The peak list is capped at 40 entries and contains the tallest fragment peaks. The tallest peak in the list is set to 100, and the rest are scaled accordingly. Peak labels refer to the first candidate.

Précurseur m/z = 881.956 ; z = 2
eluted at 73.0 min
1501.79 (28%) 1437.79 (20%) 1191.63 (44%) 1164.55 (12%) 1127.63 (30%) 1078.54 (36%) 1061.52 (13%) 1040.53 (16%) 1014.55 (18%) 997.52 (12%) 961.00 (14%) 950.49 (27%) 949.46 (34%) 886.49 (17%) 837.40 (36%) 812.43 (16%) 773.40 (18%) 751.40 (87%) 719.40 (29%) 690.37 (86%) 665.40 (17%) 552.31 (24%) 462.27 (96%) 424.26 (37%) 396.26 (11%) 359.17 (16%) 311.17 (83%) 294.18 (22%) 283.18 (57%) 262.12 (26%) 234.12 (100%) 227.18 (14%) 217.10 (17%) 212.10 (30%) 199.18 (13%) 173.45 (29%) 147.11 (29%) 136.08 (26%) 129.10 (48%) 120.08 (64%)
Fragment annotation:
147.11: y1
294.18: y2
462.27: y4
690.37: y6
837.40: y7
950.49: y8
1078.54: y9
1191.63: y10
1501.79: y14
751.40: y14++
262.12: b2
359.17: b3
129.10: y1-H2O
773.40: y7-CH4SO
886.49: y8-CH4SO
1014.55: y9-CH4SO
1061.52: y9-NH3
1127.63: y10-CH4SO
1437.79: y14-CH4SO
719.40: y14-CH4SO++
234.12: a2
212.10: int PGG
311.17: int PGGV
424.26: int PGGVI
552.31: int PGGVIQ
120.08: Imm-F
Peptide candidates:
1) NFPGGVIQLM[Oxidation]PMPAFK, probability 98%
PTMs: oxidation on M10
Elemental formula: C82H127N19O20S2
Theoretical neutral mass: 1761.8946 Da
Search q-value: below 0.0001
Protein: Fumarate reductase iron-sulfur subunit (frdB, A0AA86ALI7)
Organism: Sulfurospirillum multivorans

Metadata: The study's record names Sulfurospirillum multivorans and Sulfurospirillum cavolei NBRC 109482. Sample conditions: material: cells; extract: crude extract, short SDS gel cleanup. enzyme=trypsin. MS/MS on Orbitrap Fusion, fragmentation by HCD.